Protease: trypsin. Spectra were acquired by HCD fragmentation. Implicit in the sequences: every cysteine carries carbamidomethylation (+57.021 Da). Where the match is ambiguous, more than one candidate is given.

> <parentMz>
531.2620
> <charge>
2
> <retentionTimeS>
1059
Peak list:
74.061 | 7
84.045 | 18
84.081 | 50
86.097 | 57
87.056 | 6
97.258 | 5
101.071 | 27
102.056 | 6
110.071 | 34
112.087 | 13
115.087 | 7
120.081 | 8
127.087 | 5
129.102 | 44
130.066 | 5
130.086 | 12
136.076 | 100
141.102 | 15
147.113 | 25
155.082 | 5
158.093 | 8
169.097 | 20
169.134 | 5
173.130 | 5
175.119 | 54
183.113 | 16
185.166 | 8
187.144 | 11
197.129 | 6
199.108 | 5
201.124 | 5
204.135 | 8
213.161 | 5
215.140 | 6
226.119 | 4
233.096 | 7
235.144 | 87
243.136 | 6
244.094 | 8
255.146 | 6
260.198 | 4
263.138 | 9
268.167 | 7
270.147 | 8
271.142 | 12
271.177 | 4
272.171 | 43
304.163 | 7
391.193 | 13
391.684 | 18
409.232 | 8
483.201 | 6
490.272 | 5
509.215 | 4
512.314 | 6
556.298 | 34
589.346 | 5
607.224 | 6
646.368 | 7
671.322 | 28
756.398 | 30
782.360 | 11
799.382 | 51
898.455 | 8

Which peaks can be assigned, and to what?
175.119 (y1 +R), 272.171 (y2 +P), 409.232 (y3 +H), 556.298 (y4 +F), 671.322 (y5 +D), 799.382 (y6 +Q), 898.455 (y7 +V), 263.138 (b2 +YV), 391.193 (b3 +Q), 158.093 (y1-NH3), 255.146 (y2-NH3), 782.360 (y6-NH3), 391.684 (y6-NH3 2+), 235.144 (a2), 244.094 (QD internal), 84.045 (imm. Q-NH3), 101.071 (imm. Q), 110.071 (imm. H), 112.087 (imm. R-NH3), 120.081 (imm. F), 136.076 (imm. Y)

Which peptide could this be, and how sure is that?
{"YVQDFHPR": 0.99}

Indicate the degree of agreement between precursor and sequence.
Error in ppm: +0.4 (calculated m/z 531.2618).

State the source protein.
Protein SCO2 homolog, mitochondrial (SCO2, O43819), residues 180 to 187.

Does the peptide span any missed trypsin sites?
No missed cleavages.

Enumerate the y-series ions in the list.
y1, y2, y3, y4, y5, y6 and y7.